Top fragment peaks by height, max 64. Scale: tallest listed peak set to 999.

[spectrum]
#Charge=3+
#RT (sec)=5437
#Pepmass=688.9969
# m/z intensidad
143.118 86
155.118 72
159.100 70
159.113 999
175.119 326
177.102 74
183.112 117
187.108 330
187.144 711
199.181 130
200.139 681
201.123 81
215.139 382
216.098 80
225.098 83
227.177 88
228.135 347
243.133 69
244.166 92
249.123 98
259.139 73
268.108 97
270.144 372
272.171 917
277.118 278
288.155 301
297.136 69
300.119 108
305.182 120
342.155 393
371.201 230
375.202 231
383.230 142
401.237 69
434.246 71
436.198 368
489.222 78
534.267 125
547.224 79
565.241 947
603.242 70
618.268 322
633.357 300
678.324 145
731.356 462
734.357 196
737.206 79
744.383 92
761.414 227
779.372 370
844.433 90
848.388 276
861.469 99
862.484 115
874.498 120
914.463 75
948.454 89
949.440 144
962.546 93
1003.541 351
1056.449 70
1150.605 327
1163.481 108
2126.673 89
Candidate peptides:
- [Carbamidomethyl]-FHFEIISNATNEAYHSK	outside chance
- FH[Carbamidomethyl]FEIISNATNEAYHSK	outside chance
The fragments leave the site open.
Measured neutral mass: 2063.969 Da
What each peak is, taking the likeliest candidate: 177.102 [a1], 342.155 [b2], 371.201 [y3], 489.222 [b3], 534.267 [y4], 618.268 [b4], 731.356 [b5], 734.357 [y6], 844.433 [b6], 848.388 [y7], 949.440 [y8]

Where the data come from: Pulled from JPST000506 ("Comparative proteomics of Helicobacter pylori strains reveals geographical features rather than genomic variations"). Sample details: organism: Helicobacter pylori. The digest was prepared with trypsin.